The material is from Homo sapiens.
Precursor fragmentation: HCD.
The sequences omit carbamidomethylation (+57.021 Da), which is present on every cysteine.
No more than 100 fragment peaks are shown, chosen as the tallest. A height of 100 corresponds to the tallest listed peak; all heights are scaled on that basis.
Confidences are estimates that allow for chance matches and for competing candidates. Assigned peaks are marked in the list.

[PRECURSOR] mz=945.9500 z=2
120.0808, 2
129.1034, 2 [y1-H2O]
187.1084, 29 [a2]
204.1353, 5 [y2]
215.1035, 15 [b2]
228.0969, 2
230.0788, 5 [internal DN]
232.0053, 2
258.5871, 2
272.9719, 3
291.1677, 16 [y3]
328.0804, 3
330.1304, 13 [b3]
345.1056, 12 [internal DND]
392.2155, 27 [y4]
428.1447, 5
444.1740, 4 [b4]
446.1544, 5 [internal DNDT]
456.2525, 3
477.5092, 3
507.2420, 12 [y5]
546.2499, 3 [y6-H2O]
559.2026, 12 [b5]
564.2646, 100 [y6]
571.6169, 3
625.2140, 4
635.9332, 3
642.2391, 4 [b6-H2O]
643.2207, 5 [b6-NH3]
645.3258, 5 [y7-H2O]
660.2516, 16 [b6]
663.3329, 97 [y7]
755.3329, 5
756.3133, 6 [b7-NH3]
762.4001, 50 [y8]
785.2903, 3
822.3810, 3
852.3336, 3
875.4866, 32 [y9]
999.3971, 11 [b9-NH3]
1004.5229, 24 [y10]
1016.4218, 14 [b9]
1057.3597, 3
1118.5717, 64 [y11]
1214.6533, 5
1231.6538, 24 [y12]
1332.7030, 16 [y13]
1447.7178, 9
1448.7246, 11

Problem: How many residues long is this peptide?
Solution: 18 residues long.

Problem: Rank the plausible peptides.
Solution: DVDNDTLNELVVGDTSGK (0.99)

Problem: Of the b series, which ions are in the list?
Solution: b2, b3, b4, b5, b6 and b9.

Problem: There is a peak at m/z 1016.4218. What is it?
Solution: Ion b9 is the peak at m/z 1016.4218: the first 9 residues (DVDNDTLNE), charge 1+.